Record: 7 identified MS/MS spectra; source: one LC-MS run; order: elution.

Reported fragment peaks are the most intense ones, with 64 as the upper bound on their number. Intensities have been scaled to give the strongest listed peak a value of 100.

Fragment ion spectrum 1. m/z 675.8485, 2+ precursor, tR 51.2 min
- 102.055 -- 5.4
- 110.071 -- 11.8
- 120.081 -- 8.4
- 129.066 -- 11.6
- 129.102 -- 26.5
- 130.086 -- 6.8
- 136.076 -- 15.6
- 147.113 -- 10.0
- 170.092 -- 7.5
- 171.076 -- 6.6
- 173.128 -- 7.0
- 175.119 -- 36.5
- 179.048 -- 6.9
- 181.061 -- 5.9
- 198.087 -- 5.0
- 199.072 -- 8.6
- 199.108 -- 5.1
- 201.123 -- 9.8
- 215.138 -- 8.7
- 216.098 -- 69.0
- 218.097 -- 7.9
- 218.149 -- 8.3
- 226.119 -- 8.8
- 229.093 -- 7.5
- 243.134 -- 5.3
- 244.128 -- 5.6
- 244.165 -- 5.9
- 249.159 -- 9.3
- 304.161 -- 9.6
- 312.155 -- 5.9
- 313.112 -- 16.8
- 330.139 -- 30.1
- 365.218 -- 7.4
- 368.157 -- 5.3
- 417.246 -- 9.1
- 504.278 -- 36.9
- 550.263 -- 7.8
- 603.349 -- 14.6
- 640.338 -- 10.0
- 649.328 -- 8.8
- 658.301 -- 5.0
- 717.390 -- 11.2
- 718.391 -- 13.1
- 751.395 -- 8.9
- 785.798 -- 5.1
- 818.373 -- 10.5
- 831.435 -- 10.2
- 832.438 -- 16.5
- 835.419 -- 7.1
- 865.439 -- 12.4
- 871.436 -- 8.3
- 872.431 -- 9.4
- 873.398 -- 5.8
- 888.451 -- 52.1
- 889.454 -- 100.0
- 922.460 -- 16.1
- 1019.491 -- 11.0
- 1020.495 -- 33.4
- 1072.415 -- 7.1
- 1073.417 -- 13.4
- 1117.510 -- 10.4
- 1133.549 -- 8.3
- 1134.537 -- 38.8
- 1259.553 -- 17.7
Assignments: y1 (147.113) | y2 (218.149) | y3 (365.218) | y7 (751.395) | y8 (865.439) | b2 (243.134) | b8 (873.398) | b10 (1133.549) | y1-H2O (129.102) | y1-NH3 (130.086) | y2-NH3 (201.123) | a2 (215.138) | E immonium (102.055) | F immonium (120.081)
Proposed peptide: LEDKNSGELFAK
How sure: 90%
Other possibilities: none
Apparently also in the isolation window: TNNMGNNVSLER, charge 2, m/z 674.82; its peaks: y1 (175.119) | b2 (216.098) | y2 (304.161) | b3 (330.139) | y3 (417.246) | y4 (504.278) | y5 (603.349) | y6 (717.390) | y7 (831.435) | y8 (888.451) | y9 (1019.491)

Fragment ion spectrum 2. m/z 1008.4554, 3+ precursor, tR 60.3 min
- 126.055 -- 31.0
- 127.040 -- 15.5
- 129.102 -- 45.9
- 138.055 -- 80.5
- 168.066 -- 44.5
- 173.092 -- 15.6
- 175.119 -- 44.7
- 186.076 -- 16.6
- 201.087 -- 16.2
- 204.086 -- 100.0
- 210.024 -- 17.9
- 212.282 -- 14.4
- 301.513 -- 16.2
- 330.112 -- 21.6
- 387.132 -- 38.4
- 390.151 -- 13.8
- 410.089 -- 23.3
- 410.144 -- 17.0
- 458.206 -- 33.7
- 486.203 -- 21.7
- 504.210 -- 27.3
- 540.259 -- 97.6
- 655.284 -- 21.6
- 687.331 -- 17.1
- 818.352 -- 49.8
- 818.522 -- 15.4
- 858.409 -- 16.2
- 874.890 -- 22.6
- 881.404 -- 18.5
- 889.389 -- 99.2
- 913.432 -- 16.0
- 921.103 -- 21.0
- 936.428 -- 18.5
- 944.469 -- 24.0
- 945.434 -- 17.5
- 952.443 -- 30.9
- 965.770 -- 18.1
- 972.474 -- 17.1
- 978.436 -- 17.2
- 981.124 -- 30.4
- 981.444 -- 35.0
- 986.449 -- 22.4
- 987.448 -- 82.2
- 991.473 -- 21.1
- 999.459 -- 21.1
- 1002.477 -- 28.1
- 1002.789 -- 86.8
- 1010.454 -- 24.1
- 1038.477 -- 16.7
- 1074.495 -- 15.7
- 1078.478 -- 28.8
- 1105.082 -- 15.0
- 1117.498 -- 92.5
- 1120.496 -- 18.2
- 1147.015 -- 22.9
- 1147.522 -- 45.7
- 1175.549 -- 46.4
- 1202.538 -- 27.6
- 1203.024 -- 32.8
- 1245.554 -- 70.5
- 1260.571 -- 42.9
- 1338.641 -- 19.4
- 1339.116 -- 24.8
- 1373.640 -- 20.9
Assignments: y1 (175.119) | y4 (540.259) | y5 (655.284) | y6 (818.352) | y7 (889.389) | y9 (1117.498) | y10 (1245.554) | y11 (1373.640) | y11++ (687.331) | y17++ (952.443) | y19++ (1078.478) | y20++ (1147.015) | y22++ (1260.571) | y24++ (1338.641) | b2 (201.087) | b5 (504.210) | b10 (1120.496) | y21-NH3++ (1202.538) | b3-H2O (330.112) | b4-H2O (387.132) | b5-H2O (486.203) | b9-H2O (987.448) | b17-NH3++ (881.404) | b18-NH3++ (945.434) | a2 (173.092) | parent-NH3+++ (1002.789) | int HHD (390.151) | y20++ 13C (1147.522)
Proposed peptide: EAM[Oxidation]GVVQHHDGVSGTEKQEVAYDYAMR
How sure: 99%
Other possibilities: none

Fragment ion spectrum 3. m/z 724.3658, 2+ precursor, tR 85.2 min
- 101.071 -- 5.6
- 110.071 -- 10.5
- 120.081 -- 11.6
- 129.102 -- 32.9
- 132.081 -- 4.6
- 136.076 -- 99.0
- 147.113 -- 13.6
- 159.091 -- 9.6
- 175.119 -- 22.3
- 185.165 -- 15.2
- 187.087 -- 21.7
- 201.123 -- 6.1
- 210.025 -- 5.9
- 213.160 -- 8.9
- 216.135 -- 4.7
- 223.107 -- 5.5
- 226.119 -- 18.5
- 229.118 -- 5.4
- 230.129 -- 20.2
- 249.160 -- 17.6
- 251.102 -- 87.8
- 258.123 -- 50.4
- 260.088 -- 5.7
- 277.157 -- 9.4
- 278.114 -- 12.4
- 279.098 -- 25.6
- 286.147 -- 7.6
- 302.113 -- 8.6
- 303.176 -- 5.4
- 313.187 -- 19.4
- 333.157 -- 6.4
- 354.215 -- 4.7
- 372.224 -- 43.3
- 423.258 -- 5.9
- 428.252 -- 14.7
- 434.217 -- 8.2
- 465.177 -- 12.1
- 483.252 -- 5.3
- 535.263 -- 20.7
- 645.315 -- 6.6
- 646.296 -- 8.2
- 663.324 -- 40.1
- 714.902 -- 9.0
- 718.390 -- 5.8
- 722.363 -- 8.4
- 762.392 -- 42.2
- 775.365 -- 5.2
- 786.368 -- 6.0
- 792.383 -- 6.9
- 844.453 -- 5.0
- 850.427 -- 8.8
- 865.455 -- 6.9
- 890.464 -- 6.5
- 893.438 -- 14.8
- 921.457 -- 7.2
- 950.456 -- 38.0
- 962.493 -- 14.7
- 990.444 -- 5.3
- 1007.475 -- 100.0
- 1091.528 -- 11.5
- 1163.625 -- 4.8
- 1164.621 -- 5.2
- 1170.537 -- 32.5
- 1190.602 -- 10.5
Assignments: y1 (147.113) | y3 (372.224) | y6 (792.383) | y8 (962.493) | y9 (1091.528) | y10 (1190.602) | b2 (258.123) | y1-H2O (129.102) | y3-H2O (354.215) | y4-H2O (483.252) | y6-NH3 (775.365) | a2 (230.129) | Q immonium (101.071) | Y immonium (136.076) | W immonium (159.091)
Proposed peptide: AWVEGIQYEPQK
How sure: 99%
Other possibilities: none

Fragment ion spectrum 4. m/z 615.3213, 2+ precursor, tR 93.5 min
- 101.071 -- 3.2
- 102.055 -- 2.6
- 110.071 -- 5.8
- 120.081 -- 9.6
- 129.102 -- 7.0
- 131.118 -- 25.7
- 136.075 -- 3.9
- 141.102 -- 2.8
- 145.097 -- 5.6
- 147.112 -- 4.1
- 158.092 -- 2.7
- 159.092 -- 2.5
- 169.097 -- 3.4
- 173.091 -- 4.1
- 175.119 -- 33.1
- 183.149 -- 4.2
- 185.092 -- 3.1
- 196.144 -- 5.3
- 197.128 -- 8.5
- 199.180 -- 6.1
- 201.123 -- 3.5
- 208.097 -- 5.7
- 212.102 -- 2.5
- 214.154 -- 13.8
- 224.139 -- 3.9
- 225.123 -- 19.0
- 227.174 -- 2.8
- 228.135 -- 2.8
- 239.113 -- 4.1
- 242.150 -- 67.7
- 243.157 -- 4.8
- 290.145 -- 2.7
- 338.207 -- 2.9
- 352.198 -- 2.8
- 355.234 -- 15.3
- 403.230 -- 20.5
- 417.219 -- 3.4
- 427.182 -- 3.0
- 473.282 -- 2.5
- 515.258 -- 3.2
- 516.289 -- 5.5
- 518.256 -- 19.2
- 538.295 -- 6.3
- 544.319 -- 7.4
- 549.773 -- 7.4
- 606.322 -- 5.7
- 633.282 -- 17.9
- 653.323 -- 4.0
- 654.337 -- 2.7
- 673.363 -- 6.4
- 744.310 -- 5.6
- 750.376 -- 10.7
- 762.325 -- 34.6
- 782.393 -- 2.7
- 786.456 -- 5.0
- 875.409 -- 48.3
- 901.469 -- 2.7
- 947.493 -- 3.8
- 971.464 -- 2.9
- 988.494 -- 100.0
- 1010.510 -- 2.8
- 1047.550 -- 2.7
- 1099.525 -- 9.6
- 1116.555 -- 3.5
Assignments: y1 (175.119) | y2 (290.145) | y3 (403.230) | y4 (518.256) | y5 (633.282) | y6 (762.325) | y7 (875.409) | y8 (988.494) | y9 (1116.555) | b2 (242.150) | b3 (355.234) | y1-NH3 (158.092) | y6-H2O (744.310) | y8-NH3 (971.464) | y9-NH3 (1099.525) | y9-H2O++ (549.773) | b2-H2O (224.139) | b2-NH3 (225.123) | b3-NH3 (338.207) | a2 (214.154) | parent-H2O++ (606.322) | int LL-CO (199.180) | int LL (227.174) | Q immonium (101.071) | E immonium (102.055)
Proposed peptide: IQLLEDDLDR
How sure: 99%
Other possibilities: none

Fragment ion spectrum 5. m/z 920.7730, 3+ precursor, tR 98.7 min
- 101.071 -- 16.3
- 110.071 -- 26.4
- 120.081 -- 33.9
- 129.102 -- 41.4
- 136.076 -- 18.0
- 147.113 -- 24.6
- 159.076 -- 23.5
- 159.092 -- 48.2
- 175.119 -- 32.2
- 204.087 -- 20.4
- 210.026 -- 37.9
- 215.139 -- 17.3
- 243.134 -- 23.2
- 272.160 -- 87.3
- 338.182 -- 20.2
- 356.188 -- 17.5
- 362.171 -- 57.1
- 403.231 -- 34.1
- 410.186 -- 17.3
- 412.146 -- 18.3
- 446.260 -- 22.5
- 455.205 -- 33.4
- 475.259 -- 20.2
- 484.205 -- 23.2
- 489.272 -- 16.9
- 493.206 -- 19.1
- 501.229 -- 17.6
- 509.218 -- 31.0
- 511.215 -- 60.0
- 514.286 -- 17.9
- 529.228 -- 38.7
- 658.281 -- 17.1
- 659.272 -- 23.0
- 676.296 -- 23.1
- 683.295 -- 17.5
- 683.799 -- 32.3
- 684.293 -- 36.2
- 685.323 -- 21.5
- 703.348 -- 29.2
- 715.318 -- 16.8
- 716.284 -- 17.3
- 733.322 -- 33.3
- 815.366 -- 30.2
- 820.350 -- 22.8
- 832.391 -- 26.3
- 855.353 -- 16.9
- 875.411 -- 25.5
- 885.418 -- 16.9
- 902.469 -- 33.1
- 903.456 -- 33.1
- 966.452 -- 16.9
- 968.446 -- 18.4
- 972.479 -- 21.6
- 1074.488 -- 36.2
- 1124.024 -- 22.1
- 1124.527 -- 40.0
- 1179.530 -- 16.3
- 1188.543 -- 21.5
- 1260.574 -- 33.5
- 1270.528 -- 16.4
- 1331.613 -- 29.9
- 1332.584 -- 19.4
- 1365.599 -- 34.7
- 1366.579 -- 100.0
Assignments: y1 (147.113) | y9 (972.479) | y11 (1260.574) | y12 (1331.613) | y17++ (966.452) | y19++ (1074.488) | y20++ (1124.024) | y21++ (1188.543) | b2 (159.076) | b3 (272.160) | b5 (514.286) | y1-H2O (129.102) | y21-H2O++ (1179.530) | Q immonium (101.071) | H immonium (110.071) | y20++ 13C (1124.527)
Proposed peptide: TGLLEVSETEQELAC[Carbamidomethyl]QSDHSASLQK
How sure: 90%
Other possibilities: none

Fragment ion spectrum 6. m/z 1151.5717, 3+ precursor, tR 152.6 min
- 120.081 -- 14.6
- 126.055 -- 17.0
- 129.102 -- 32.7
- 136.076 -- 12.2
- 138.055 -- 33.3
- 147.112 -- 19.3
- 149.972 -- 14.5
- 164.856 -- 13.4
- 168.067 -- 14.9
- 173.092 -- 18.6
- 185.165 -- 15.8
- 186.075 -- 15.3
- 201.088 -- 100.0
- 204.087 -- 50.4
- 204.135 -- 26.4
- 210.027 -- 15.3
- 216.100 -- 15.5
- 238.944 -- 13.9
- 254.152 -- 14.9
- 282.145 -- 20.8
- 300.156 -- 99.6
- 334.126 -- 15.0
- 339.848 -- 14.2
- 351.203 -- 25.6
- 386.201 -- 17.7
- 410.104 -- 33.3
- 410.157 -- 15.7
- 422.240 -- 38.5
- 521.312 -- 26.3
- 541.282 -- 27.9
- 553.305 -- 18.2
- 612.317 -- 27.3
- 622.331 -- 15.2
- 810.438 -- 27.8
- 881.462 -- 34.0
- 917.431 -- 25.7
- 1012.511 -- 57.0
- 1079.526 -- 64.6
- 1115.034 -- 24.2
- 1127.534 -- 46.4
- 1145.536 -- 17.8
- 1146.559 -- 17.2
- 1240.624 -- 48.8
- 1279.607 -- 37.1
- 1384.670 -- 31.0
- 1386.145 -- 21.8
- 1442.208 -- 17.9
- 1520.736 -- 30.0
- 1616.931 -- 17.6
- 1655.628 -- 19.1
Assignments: y1 (147.112) | y2 (204.135) | y3 (351.203) | y4 (422.240) | y5 (521.312) | y8 (810.438) | y9 (881.462) | y10 (1012.511) | y11 (1127.534) | y12 (1240.624) | y25++ (1279.607) | y27++ (1384.670) | y30++ (1520.736) | b2 (201.088) | b3 (300.156) | y1-H2O (129.102) | b3-H2O (282.145) | b6-H2O (553.305) | a2 (173.092) | int LGTN (386.201) | int PIC[Carbamidomethyl]VA (541.282) | int PIC[Carbamidomethyl]VAA (612.317) | F immonium (120.081)
Proposed peptide: EAVLGTNPIC[Carbamidomethyl]VAAPAKDGDSFVLDMATTSVAFGK
How sure: 90%
Other possibilities: none

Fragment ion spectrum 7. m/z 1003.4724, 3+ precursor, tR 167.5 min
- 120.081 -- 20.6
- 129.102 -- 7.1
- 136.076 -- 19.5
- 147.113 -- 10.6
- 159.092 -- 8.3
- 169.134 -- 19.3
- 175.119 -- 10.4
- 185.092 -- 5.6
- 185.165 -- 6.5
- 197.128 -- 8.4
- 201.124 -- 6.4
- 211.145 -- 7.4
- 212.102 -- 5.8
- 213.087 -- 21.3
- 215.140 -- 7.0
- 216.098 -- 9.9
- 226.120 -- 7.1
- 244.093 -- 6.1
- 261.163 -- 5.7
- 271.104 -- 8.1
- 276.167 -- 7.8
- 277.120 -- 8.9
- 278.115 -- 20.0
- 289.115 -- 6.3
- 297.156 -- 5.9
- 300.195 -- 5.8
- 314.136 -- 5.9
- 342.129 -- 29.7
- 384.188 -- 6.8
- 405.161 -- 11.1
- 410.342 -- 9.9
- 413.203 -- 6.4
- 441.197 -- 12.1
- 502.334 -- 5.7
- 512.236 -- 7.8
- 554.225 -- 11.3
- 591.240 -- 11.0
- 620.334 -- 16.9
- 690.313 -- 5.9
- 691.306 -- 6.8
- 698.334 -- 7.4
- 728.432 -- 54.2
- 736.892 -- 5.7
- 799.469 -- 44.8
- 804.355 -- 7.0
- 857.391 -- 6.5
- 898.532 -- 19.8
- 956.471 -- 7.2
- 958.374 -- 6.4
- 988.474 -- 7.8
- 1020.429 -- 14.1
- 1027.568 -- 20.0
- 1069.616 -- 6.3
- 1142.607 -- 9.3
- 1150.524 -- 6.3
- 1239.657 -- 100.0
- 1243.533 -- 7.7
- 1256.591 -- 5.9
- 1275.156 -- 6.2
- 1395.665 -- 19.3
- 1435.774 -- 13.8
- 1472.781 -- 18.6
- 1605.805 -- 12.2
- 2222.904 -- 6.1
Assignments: y1 (175.119) | y2 (276.167) | y4 (502.334) | y6 (728.432) | y7 (799.469) | y8 (898.532) | y9 (1027.568) | y10 (1142.607) | y11 (1239.657) | y11++ (620.334) | y13 (1435.774) | b2 (278.115) | b4 (554.225) | b7 (958.374) | b9 (1243.533) | int PV-CO (169.134) | int DP-CO (185.092) | int PV (197.128) | int DP (213.087) | int IT (215.140) | int NT (216.098) | int FE (277.120) | int TDP (314.136) | int PDE (342.129) | int PC[Carbamidomethyl]F (405.161) | int TDPV (413.203) | int VPDE (441.197) | int PDEVA (512.236) | int PC[Carbamidomethyl]FW (591.240) | int PC[Carbamidomethyl]FWVN (804.355) | F immonium (120.081) | Y immonium (136.076) | W immonium (159.092)
Proposed peptide: YNFEPC[Carbamidomethyl]FWVNTDPVPDEVAPELITR
How sure: 99%
Other possibilities: none

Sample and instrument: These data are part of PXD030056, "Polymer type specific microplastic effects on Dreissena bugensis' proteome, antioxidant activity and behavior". The sample was prepared from Dreissena rostriformis bugensis. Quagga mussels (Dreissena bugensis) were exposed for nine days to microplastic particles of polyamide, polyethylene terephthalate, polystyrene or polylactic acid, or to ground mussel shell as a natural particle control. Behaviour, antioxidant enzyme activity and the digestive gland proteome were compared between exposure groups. Experimental condition: material: digestive gland. The digest was prepared with trypsin. The peptides were measured on Q Exactive HF-X.